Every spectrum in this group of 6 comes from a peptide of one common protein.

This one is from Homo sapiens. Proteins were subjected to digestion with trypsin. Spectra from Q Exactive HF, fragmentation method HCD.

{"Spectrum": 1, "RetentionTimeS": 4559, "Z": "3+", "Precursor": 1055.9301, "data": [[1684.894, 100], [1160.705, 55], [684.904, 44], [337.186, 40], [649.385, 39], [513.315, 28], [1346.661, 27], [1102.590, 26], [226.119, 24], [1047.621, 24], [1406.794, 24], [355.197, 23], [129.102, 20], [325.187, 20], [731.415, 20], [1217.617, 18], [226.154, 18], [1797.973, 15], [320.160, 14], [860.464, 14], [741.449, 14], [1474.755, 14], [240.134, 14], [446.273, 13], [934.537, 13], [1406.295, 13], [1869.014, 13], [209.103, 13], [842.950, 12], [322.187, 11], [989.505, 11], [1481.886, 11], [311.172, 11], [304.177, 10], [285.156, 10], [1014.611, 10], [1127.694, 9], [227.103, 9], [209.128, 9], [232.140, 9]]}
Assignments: y2 +GR (232.14) | y4 +TI (446.27) | y6 +WV (731.42) | y7 +E (860.46) | y8 +E (989.51) | y9 +L (1102.59) | y10 +D (1217.62) | y11 +E (1346.66) | y12 +K (1474.76) | y14 +PL (1684.89) | y14++ (842.95) | y15 +L (1797.97) | y16 +A (1869.01) | y25++ (1406.30) | b2 +KP (226.15) | b3 +E (355.20) | b9 (934.54) | b10 +L (1047.62) | b11 +L (1160.71) | b12++ +H (649.39) | b13++ +A (684.90) | b14 +L (1481.89) | b14++ (741.45) | b2-NH3 (209.13) | b3-H2O (337.19) | internal HA (209.10) | internal PQ (226.12) | internal PE (227.10) | internal LHA (322.19) | internal PQV (325.19) | y25++ isotope (1406.79)
First choice: KPEPQVLAALLHALPLKEDLEEWVTIGR (confidence 99%)

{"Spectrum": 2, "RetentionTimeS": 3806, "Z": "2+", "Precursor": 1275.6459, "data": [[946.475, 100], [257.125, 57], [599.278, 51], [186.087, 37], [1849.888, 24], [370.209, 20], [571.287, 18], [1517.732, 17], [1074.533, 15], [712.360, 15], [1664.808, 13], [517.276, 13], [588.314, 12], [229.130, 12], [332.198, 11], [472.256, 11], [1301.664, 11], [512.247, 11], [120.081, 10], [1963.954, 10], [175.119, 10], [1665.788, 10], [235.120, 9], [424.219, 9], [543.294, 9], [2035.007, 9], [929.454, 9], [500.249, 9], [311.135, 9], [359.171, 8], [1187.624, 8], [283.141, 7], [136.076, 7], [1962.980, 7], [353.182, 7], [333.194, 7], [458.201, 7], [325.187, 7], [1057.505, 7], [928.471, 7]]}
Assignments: y1 +R (175.12) | y4 +SYS (512.25) | y5 +S (599.28) | y6 +I (712.36) | y8 +PH (946.48) | y9 +Q (1074.53) | y10 +L (1187.62) | y11 +N (1301.66) | y13 +SE (1517.73) | y14 +F (1664.81) | y16 +GQ (1849.89) | y17 +L (1962.98) | b2 +NA (186.09) | b3 +A (257.13) | b4 +L (370.21) | b5 +F (517.28) | b6 +A (588.31) | y8-H2O (928.47) | y8-NH3 (929.45) | y9-NH3 (1057.51) | b4-NH3 (353.18) | b5-NH3 (500.25) | b6-NH3 (571.29) | a3 (229.13) | internal PH (235.12) | internal ALF (332.20) | imm. F (120.08) | imm. Y (136.08)
First choice: NAALFALGQFSENLQPHISSYSR (confidence 99%)

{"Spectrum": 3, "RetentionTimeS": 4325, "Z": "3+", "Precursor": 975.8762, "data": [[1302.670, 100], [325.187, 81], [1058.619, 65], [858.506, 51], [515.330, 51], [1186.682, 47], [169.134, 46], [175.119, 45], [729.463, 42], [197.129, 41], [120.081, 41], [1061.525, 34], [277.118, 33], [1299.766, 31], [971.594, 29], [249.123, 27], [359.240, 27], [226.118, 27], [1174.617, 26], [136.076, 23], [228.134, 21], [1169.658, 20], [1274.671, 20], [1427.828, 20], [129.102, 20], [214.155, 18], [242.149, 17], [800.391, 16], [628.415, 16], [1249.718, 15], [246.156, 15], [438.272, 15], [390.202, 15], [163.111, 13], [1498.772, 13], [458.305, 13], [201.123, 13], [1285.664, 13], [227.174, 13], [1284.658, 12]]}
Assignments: y1 +R (175.12) | y2 +A (246.16) | y3 +L (359.24) | y4 +V (458.31) | y5 +G (515.33) | y6 +L (628.42) | y7 +T (729.46) | y8 +E (858.51) | y9 +L (971.59) | y10 +S (1058.62) | y11 +Q (1186.68) | y12 +I (1299.77) | y13 +Q (1427.83) | b2 +EF (277.12) | b3 +L (390.20) | b9 (1061.53) | b10 +L (1174.62) | b11 +Q (1302.67) | y11-NH3 (1169.66) | b11-H2O (1284.66) | a2 (249.12) | a11 (1274.67) | internal PV-CO (169.13) | internal PV (197.13) | internal SL (201.12) | internal LQ-CO (214.16) | internal QP (226.12) | internal LL (227.17) | internal VQ (228.13) | internal LQ (242.15) | internal QPV (325.19) | internal LQPV (438.27) | imm. F (120.08) | b11-H2O isotope (1285.66)
First choice: EFLLTGREDLQPVQIQSLETLGVLAR (confidence 99%)

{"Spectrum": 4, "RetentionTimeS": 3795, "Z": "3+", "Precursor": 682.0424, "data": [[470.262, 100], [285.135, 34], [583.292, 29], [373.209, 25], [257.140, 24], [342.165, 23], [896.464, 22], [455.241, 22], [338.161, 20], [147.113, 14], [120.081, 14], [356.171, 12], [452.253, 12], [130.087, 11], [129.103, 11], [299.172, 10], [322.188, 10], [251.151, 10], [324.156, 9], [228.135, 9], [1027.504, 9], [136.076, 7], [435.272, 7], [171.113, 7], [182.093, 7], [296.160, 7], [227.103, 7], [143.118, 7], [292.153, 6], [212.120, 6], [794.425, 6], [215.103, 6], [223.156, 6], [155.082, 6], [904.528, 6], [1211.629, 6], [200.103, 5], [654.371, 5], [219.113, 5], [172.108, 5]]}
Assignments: y1 +K (147.11) | y3 +PE (373.21) | y4 +P (470.26) | y8 (904.53) | b2 +HF (285.14) | b3 +A (356.17) | b4 +V (455.24) | b5++ +Q (292.15) | b8 +VVD (896.46) | b9 +M (1027.50) | b11 +LA (1211.63) | y1-H2O (129.10) | y1-NH3 (130.09) | y4-H2O (452.25) | b3-H2O (338.16) | a2 (257.14) | internal AV-CO (143.12) | internal AV (171.11) | internal VD (215.10) | internal FA (219.11) | internal LH-CO (223.16) | internal PE (227.10) | internal VQ (228.14) | internal LH (251.15) | internal AVQ (299.17) | internal ALH (322.19) | internal PPE (324.16) | internal LALH (435.27) | imm. F (120.08)
First choice: HFAVQVVDMLALHLPPEK (confidence 99%)

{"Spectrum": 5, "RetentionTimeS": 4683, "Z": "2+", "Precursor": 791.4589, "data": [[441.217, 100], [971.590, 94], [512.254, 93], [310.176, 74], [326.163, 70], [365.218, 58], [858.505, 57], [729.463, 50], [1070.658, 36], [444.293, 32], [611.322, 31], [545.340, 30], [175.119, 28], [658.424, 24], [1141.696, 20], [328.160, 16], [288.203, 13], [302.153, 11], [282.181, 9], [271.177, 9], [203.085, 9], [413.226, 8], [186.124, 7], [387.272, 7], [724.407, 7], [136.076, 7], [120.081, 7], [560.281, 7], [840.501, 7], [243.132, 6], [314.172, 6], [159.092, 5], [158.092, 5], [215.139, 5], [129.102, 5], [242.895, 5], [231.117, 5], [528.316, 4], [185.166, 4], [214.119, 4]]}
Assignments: y1 +R (175.12) | y2 +L (288.20) | y3 +V (387.27) | y4 +G (444.29) | y5 +T (545.34) | y6 +L (658.42) | y7 +A (729.46) | y8 +E (858.51) | y9 +L (971.59) | y10 +V (1070.66) | y11 +A (1141.70) | b3 +[-17.0265]-QVV (310.18) | b4 +M (441.22) | b5 +A (512.25) | b6 +V (611.32) | b7 +L (724.41) | y1-NH3 (158.09) | y2-NH3 (271.18) | y5-NH3 (528.32) | y8-H2O (840.50) | a3 (282.18) | internal MA (203.09) | internal LT (215.14) | internal VM (231.12) | internal LE (243.13) | internal VMA (302.15) | internal LEA (314.17)
First choice: [-17.0265]-QVVMAVLEALTGVLR (confidence 99%)

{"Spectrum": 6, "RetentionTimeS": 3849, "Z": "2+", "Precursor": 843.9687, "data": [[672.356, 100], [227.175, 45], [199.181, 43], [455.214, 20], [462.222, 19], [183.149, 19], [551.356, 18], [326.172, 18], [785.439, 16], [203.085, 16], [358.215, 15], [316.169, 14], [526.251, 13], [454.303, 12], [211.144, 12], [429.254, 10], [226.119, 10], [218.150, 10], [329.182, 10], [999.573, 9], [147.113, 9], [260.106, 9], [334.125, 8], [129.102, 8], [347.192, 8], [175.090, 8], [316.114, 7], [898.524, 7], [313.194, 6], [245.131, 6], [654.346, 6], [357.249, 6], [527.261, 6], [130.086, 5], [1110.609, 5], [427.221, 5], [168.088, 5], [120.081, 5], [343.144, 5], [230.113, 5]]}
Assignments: y1 +K (147.11) | y2 +A (218.15) | y3 +E (347.19) | y4 +D (462.22) | y6 +PI (672.36) | y7 +I (785.44) | y8 +L (898.52) | y9 +T (999.57) | b2 +LI (227.18) | b3 +M (358.22) | b4 +A (429.25) | y1-H2O (129.10) | y1-NH3 (130.09) | y3-H2O (329.18) | y6-H2O (654.35) | y10-NH3 (1110.61) | a2 (199.18) | internal MA-CO (175.09) | internal IP-CO (183.15) | internal MA (203.09) | internal IP (211.14) | internal QT (230.11) | internal IM (245.13) | internal MQ (260.11) | internal DEA (316.11) | internal IMA (316.17) | internal PID (326.17) | internal MAM (334.13) | internal PIDE (455.21) | internal PIDEA (526.25)
First choice: LIMAMQTLIPIDEAK (confidence 99%)

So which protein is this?
Importin-4 (IPO4, Q8TEX9).

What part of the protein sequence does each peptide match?
LIMAMQTLIPIDEAK (206-220), HFAVQVVDMLALHLPPEK (331-348), NAALFALGQFSENLQPHISSYSR (412-434), EFLLTGREDLQPVQIQSLETLGVLAR (528-553), QVVMAVLEALTGVLR (766-780), KPEPQVLAALLHALPLKEDLEEWVTIGR (976-1003).

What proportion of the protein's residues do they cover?
125 out of 1081 residues (12%).